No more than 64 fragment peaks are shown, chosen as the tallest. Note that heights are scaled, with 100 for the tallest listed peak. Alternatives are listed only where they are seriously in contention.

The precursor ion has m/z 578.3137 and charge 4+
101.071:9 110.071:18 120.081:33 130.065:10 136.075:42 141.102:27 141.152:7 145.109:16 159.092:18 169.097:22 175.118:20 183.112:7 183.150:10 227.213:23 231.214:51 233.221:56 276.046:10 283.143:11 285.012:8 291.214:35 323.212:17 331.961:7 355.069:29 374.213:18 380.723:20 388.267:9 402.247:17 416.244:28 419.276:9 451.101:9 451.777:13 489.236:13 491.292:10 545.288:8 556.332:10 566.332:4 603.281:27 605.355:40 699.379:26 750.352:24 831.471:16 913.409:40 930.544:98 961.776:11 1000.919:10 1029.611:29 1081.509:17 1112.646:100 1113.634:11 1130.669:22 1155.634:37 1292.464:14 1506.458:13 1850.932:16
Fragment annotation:
101.071,imm Q
120.081,imm F
136.075,imm Y
141.102,internal-PA-CO
145.109,tag ion
169.097,internal-PA
175.118,y1
323.212,b3^2
374.213,y3
380.723,b4^2
416.244,b5^2
489.236,y4
603.281,y5
750.352,y6
831.471,b5
913.409,y7
930.544,b6
1029.611,b7
1081.509,y9
1112.646,b8-H2O
1113.634,b8-NH3
1130.669,b8
Call: (+144.10)-K(+144.10)IN(+0.98)DAVVTVPAYFNDAQR
Reliability: fairly confident, 95%
Not ruled out: none
Formula: C98[13C]6H164N26[15N]2O31 | Error: -0.1 ppm | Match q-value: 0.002 | Observed mass: 2309.226 Da

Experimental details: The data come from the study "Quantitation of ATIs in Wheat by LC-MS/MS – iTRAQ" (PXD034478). Organisms in this study: Triticum aestivum and Triticum turgidum subsp. durum. The sample: material: wholemeal flour (grain); extract: total extractable protein (50% 1-propanol, Tris-HCl, DTT), tryptic peptides; itraq mix: control cultivar (114, 116) and ATI-silenced line (115, 117). Protease used: trypsin. Instrument of acquisition: Q Exactive HF.